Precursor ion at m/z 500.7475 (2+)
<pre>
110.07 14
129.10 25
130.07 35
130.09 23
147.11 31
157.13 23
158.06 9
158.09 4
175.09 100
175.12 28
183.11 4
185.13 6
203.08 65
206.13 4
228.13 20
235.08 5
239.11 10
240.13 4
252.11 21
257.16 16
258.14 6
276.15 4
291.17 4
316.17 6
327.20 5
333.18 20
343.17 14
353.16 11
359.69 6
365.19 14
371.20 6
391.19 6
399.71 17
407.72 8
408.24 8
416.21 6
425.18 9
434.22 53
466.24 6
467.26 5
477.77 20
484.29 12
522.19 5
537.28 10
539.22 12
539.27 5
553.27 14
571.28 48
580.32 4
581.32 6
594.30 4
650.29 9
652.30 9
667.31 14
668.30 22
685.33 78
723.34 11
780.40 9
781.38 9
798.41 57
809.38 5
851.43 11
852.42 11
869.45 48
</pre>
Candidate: MAINHTGEK
How sure: secure
Modified residues: none
Formula: C41H69N13O14S
Monoisotopic mass: 999.4808 Da
Error: -0.3 ppm
Intensity explained: 76%
Cleavages seen: 8 of 8
Protein's organism: Homo sapiens
Order taken from the database: none
Ion assignments:
<pre>
110.07 14 immonium H
129.10 25 y1-H2O
130.07 35 ?
130.09 23 y1-NH3
147.11 31 y1
157.13 23 internal AI-CO
158.06 9 ?
158.09 4 ?
175.09 100 a2
175.12 28 ?
183.11 4 ?
185.13 6 internal AI
203.08 65 b2
206.13 4 ?
228.13 20 internal IN
235.08 5 ?
239.11 10 internal HT
240.13 4 ?
252.11 21 internal NH
257.16 16 ?
258.14 6 y2-H2O
276.15 4 y2
291.17 4 ?
316.17 6 b3
327.20 5 ?
333.18 20 y3
343.17 14 y6²⁺
353.16 11 internal NHT
359.69 6 ?
365.19 14 internal INH
371.20 6 ?
391.19 6 y7-NH3²⁺
399.71 17 y7²⁺
407.72 8 ?
408.24 8 ?
416.21 6 y4-H2O
425.18 9 internal HTGE
434.22 53 y4
466.24 6 internal INHT
467.26 5 ?
477.77 20 ?
484.29 12 ?
522.19 5 ?
537.28 10 ?
539.22 12 ?
539.27 5 ?
553.27 14 y5-H2O
571.28 48 y5
580.32 4 ?
581.32 6 ?
594.30 4 ?
650.29 9 ?
652.30 9 ?
667.31 14 y6-H2O
668.30 22 y6-NH3
685.33 78 y6
723.34 11 ?
780.40 9 y7-H2O
781.38 9 y7-NH3
798.41 57 y7
809.38 5 ?
851.43 11 y8-H2O
852.42 11 y8-NH3
869.45 48 y8
</pre>

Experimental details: The sample was prepared from Homo sapiens. Experimental condition: clinical group: histologically normal; time: adult; material: CD8+ T cells; extract: basic reversed-phase peptide fractionation; method: basic reversed-phase fractionation, LTQ Orbitrap Elite; fraction: 21. Proteolytic enzyme: trypsin. The fragmentation method was HCD.